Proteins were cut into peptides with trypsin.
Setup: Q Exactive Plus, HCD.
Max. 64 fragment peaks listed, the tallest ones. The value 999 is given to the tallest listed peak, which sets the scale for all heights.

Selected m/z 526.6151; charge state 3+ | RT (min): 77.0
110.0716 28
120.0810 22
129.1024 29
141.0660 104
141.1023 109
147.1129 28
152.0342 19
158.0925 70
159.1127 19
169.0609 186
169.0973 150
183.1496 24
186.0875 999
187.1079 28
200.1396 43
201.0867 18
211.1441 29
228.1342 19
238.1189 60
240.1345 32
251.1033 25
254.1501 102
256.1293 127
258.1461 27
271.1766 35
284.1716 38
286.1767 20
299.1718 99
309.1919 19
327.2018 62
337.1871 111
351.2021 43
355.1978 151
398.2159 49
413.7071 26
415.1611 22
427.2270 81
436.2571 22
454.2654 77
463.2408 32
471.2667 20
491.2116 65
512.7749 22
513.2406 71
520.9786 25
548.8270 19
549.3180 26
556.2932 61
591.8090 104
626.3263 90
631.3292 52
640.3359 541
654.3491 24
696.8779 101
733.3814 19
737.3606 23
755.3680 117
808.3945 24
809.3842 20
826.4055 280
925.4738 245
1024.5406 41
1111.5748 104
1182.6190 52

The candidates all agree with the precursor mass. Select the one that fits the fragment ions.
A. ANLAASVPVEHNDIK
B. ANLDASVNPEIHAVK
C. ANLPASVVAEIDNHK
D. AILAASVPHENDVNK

It's C: ANLPASVVAEIDNHK. b and y ions matched to peaks: 7 for A, 6 for B, 20 for C and 1 for D.

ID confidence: 99%
Peak assignments: 110.0716 = imm. H, 129.1024 = y1-H2O, 141.1023 = internal PA-CO, 147.1129 = y1, 158.0925 = a2, 159.1127 = internal SV-CO, 169.0609 = b2-NH3, 169.0973 = internal PA, 183.1496 = internal LP-CO, 186.0875 = b2, 187.1079 = internal SV, 200.1396 = internal NL-CO, 201.0867 = internal AE, 211.1441 = internal LP, 228.1342 = internal NL, 238.1189 = internal PAS-H2O, 240.1345 = internal ASV-H2O, 256.1293 = internal PAS, 258.1461 = internal ASV, 271.1766 = a3, 284.1716 = y2, 286.1767 = internal SVV, 299.1718 = b3, 355.1978 = internal PASV, 398.2159 = y3, 413.7071 = y7^2, 427.2270 = y12^3, 454.2654 = internal PASVV, 463.2408 = y8^2, 512.7749 = y9^2, 513.2406 = y4, 556.2932 = y10^2, 591.8090 = y11^2, 626.3263 = y5, 631.3292 = y12-H2O^2, 640.3359 = y12^2, 696.8779 = y13^2, 737.3606 = y6-H2O, 755.3680 = y6, 808.3945 = y7-H2O, 809.3842 = y7-NH3, 826.4055 = y7, 925.4738 = y8, 1024.5406 = y9, 1111.5748 = y10, 1182.6190 = y11